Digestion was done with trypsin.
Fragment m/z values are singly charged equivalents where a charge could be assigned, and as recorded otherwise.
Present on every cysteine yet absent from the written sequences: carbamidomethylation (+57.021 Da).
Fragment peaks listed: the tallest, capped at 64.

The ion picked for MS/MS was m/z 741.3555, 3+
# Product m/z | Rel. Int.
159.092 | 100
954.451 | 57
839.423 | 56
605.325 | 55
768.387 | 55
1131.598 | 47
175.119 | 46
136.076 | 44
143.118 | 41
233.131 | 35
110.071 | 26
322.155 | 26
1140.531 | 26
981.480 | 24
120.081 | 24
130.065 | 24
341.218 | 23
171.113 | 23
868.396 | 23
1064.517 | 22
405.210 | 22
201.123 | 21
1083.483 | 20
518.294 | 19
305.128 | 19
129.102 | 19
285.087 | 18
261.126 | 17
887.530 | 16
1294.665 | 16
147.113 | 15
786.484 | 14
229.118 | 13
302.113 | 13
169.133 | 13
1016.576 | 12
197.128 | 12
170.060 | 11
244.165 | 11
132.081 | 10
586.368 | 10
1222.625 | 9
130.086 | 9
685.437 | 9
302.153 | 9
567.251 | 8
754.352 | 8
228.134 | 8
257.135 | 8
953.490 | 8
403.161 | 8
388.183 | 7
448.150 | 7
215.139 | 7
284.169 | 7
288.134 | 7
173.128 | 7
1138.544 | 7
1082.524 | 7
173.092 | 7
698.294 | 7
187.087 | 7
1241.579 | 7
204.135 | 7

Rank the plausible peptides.
AVMLSHDNLTWDAYSITER, very high

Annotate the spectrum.
110.071 (imm H) | 136.076 (imm Y) | 143.118 (a2) | 159.092 (imm W) | 171.113 (b2) | 173.128 (int. LS-CO) | 175.119 (y1) | 197.128 (int. LT-H2O) | 201.123 (int. LS) | 215.139 (int. LT) | 228.134 (int. NL) | 288.134 (int. TW) | 302.113 (int. WD) | 302.153 (b3) | 388.183 (y3-NH3) | 403.161 (int. TWD) | 405.210 (y3) | 518.294 (y4) | 605.325 (y5) | 754.352 (b7) | 768.387 (y6) | 839.423 (y7) | 868.396 (b8) | 953.490 (a9) | 954.451 (y8) | 981.480 (b9) | 1064.517 (b10-H2O) | 1082.524 (b10) | 1140.531 (y9) | 1241.579 (y10)

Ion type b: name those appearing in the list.
b2, b3, b7, b8, b9 and b10.

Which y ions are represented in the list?
y1, y3, y4, y5, y6, y7, y8, y9 and y10.

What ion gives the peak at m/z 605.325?
m/z 605.325 = y5; the last 5 residues (SITER), charge 1+.

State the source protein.
long-chain-fatty-acid--CoA ligase (SFRICE_003080, A0A2H1WBR3, Spodoptera frugiperda), residues 273 to 291; it is shared, with other genes numbering 1.